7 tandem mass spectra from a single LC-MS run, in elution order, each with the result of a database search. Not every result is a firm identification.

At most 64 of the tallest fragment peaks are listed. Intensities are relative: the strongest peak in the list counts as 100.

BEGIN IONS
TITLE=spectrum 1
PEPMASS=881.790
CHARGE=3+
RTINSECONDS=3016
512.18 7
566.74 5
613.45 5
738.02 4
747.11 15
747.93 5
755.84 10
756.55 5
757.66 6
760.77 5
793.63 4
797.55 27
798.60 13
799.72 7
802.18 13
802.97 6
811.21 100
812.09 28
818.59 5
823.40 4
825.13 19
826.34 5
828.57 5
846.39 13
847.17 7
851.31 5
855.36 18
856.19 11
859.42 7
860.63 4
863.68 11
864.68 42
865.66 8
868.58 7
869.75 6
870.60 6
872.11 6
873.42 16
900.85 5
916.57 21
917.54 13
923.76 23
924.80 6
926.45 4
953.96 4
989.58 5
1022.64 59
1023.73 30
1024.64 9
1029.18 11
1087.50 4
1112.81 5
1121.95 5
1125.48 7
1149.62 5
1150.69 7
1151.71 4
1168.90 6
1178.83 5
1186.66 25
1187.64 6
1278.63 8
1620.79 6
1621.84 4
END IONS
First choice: LGHSPPHVQFTYQQPQPLSVEPR with an M+1 precursor
ID confidence: uncertain
Alternatives: LGHSPPHVQ[+0.9840]FTYQQPQPLSVEPR - outside chance; LGHSPPHVQFTYQQPQ[+0.9840]PLSVEPR - outside chance
Annotation for the leading candidate: 811.21 is b14^2, 1022.64 is y9, 1023.73 is y9 isotope, 797.55 is y7, 923.76 is b16^2, 825.13 is y21^3, 747.11 is b13^2, 802.18 is b14-18^2, 798.60 is y7 isotope, 1278.63 is y11, 859.42 is b15^2, 1150.69 is y10, 1620.79 is b14, 1151.71 is y10 isotope, 1621.84 is b14 isotope

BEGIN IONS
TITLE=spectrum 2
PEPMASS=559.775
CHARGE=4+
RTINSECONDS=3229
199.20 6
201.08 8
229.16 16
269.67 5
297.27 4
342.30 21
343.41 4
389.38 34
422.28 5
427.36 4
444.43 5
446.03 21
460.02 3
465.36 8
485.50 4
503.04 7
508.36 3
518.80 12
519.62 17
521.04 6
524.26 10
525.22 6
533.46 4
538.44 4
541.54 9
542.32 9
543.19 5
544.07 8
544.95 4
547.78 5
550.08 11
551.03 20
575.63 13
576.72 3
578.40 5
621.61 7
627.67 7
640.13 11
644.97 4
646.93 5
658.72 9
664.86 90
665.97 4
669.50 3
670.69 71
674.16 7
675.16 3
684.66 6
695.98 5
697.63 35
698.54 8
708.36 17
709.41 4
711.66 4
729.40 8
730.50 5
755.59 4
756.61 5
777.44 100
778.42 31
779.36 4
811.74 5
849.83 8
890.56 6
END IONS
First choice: LLEEEDLDELN[+0.9840]IRDPEHR
ID confidence: favoured
Alternatives: LLEEEDLDELNIRDPEHR with an M+1 precursor - outside chance; LLEEEDLDELNIR[+0.9840]DPEHR - outside chance
Annotation for the leading candidate: 670.69 is y16^3, 697.63 is y11^2, 708.36 is y17^3, 519.62 is y8^2, 575.63 is y9^2, 640.13 is y10^2, 729.40 is b6, 199.20 is a2, 730.50 is b6 isotope

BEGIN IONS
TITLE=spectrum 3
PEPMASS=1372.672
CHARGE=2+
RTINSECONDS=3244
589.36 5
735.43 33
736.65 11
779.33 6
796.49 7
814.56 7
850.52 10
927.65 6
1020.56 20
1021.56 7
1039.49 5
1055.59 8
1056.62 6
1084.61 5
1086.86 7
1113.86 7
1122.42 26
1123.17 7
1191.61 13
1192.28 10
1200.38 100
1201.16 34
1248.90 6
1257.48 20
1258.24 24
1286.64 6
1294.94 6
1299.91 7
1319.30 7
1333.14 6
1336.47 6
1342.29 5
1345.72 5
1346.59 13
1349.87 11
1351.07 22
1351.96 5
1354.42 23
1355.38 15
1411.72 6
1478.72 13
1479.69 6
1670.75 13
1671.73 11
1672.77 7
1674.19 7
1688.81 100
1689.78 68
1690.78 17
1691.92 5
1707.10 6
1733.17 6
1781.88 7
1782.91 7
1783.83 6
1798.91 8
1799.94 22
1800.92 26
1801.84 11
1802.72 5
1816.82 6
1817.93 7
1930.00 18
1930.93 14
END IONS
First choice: TQDGVALEIQPLNSQEGLDSEDKEK with an M+1 precursor
ID confidence: favoured
Alternatives: TQDGVALEIQ[+0.9840]PLNSQEGLDSEDKEK - outside chance; TQDGVALEIQPLN[+0.9840]SQEGLDSEDKEK - outside chance
Organism: Mus musculus
Annotation for the leading candidate: 1200.38 is y22^2, 1688.81 is y15, 1689.78 is y15 isotope, 735.43 is y6, 1800.92 is y16-17 isotope, 1122.42 is y20^2, 1799.94 is y16-17, 1020.56 is y9, 1930.00 is y17, 1930.93 is y17 isotope, 1478.72 is y13, 1670.75 is y15-18, 1346.59 is y12-18, 1671.73 is y15-18 isotope, 850.52 is y7, 1055.59 is b10, 1798.91 is y16-18, 1817.93 is y16 isotope, 814.56 is b8, 1021.56 is y9 isotope, 1479.69 is y13 isotope, 1056.62 is b10 isotope, 1816.82 is y16, 927.65 is b9

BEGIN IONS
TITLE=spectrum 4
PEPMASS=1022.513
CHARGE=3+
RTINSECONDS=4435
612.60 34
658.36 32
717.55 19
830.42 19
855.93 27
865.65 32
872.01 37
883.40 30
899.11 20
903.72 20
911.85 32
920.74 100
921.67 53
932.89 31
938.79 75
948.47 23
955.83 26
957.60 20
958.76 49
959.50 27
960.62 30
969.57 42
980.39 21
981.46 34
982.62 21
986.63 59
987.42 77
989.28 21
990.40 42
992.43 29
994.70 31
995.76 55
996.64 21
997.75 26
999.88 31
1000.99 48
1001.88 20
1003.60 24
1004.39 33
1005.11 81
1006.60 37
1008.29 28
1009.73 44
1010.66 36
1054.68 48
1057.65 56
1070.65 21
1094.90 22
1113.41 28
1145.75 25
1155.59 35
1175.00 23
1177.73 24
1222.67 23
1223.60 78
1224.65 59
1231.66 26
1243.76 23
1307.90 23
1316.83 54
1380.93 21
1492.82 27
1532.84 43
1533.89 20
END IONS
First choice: TLTFC[+57.0215]QGSHYLAIASDN[+0.9840]GAVQLLGIEASK
ID confidence: favoured
Alternatives: n/a
Annotation: 1005.11 is b19^2, 1057.65 is y10, 1316.83 is b25^2, 958.76 is y9, 1054.68 is b20^2, 969.57 is b18^2, 883.40 is b16^2, 960.62 is b18-18^2, 1492.82 is b13, 1231.66 is b23^2, 1307.90 is b25-18^2, 1175.00 is b22^2, 717.55 is y7, 830.42 is y8

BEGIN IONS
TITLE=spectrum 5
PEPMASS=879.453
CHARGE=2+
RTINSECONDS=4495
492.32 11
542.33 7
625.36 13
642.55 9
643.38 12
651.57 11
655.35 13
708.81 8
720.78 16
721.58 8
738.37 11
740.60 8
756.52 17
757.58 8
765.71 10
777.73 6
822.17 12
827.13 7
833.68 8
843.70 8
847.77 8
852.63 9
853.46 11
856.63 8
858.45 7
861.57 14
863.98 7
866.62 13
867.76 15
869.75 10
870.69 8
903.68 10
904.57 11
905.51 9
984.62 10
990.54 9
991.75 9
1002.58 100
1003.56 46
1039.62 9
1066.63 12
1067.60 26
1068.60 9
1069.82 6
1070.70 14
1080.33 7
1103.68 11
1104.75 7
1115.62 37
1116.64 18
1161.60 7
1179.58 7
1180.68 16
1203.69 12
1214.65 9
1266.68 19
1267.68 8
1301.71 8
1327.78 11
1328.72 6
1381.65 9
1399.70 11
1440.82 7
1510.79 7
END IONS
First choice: DLLDSVLPHLYN[+0.9840]ETK
ID confidence: secure
Alternatives: n/a
Modifications: deamidation on N12; Calculated mass: 1756.8883 Da; Organism: Mus musculus
Annotation: 1002.58 is y8, 1003.56 is y8 isotope, 1115.62 is y9, 1266.68 is b11, 1116.64 is y9 isotope, 756.52 is b7, 655.35 is y5, 625.36 is b6-18, 822.17 is y14^2, 643.38 is b6, 738.37 is b7-18, 1399.70 is y12-17, 492.32 is y4, 853.46 is b8, 1103.68 is b10, 651.57 is y11^2, 765.71 is y13^2, 990.54 is b9, 642.55 is y11-18^2, 905.51 is y7, 1381.65 is b12, 1214.65 is y10, 1301.71 is y11, 708.81 is y12^2, 757.58 is b7 isotope, 1267.68 is b11 isotope, 1104.75 is b10 isotope, 1510.79 is b13

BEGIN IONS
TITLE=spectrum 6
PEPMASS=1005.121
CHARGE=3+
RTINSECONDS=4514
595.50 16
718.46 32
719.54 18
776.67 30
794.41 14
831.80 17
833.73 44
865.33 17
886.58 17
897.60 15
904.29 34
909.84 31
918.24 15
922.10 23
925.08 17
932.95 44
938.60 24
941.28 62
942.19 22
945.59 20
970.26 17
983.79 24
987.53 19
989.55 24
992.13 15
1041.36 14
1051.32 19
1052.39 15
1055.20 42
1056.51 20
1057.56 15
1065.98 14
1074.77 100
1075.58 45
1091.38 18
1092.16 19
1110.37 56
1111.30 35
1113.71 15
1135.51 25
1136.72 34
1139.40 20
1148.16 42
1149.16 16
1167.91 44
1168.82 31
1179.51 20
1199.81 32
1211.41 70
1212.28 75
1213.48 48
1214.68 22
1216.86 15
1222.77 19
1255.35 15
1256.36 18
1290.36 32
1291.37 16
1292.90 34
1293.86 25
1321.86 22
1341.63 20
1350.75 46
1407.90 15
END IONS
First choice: AEIDYSDAPDEFRDPLMDTLMTDPVR[+0.9840]
ID confidence: favoured
Alternatives: n/a
Annotation: 1074.77 is y18^2, 1211.41 is y21^2, 1110.37 is y19^2, 1350.75 is y23^2, 1167.91 is y20^2, 1148.16 is b20^2, 904.29 is y15^2, 1292.90 is y22^2 or y11, 938.60 is y24^3, 983.79 is b17^2, 1321.86 is b23^2, 1179.51 is y10, 1091.38 is b19^2, 865.33 is b8, 918.24 is b16^2, 1041.36 is b18^2, 794.41 is b7

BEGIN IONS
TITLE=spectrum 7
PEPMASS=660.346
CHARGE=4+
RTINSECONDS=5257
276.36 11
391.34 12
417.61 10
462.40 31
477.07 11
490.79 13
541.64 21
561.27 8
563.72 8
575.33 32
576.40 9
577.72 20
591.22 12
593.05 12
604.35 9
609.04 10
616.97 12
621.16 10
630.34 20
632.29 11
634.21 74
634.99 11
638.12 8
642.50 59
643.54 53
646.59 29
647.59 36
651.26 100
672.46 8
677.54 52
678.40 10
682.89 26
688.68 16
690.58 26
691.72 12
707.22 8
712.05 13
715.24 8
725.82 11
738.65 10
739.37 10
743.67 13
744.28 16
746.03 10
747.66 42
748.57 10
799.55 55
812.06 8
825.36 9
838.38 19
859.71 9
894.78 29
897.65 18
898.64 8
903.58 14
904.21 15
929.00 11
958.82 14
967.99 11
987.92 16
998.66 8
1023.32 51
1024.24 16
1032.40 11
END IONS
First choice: EIFMHSGLTQN[+0.9840]LLAHIWALADTR
ID confidence: uncertain
Alternatives: EIFMHSGLTQNLLAHIWALADTR with an M+1 precursor - outside chance; EIFMHSGLTQ[+0.9840]NLLAHIWALADTR - outside chance
Organism: Mus musculus
Annotation for the leading candidate: 634.21 is y11^2, 799.55 is y21^3, 575.33 is y5, 462.40 is y4, 646.59 is y6, 690.58 is y12^2, 630.34 is b11^2 or a5, 897.65 is b8-18, 904.21 is b16^2, 743.67 is b13^2, 391.34 is y3, 276.36 is y2, 576.40 is y5 isotope, 812.06 is y14^2, 898.64 is b8-18 isotope, 998.66 is b9-18

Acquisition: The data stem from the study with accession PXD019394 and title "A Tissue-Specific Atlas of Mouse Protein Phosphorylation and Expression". This sample is of Mus musculus origin. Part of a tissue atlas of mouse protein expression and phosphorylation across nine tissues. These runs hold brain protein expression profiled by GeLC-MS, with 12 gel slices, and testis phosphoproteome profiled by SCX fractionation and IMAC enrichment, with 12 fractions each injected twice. Sample details: run type: fraction series; material: brain; extract: whole proteome, in-gel tryptic digest; fraction: 4. The protein sample was treated with trypsin for digestion. Mass spectrometer LTQ Orbitrap, fragmentation CID. The fragment scans are low resolution (about ±0.5 m/z).